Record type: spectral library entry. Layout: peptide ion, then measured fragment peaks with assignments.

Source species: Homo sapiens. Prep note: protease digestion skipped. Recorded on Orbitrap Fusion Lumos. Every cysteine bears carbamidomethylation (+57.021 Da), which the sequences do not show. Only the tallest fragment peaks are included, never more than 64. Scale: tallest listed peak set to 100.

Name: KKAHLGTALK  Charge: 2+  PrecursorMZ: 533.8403
129.102 23 y1-H2O
130.086 1 y1-NH3
147.113 3 y1
200.139 2
226.155 5
257.197 2 b2
328.234 1 b3
354.249 1
489.268 2
489.299 1 y5
496.324 3
498.339 1
500.354 1
511.345 1
519.678 1
519.791 1
520.013 1
521.680 1
524.834 2 precursor-H2O 2+
578.378 2 b5
585.381 1
602.388 2 y6
624.418 1
642.428 1
739.443 4 y7
807.484 4 b8
810.482 10 y8
892.575 2 a9
920.566 9 b9
938.577 13 y9
1049.651 7
1066.671 100 precursor
1137.734 2
Confidence in the match: very high, 99%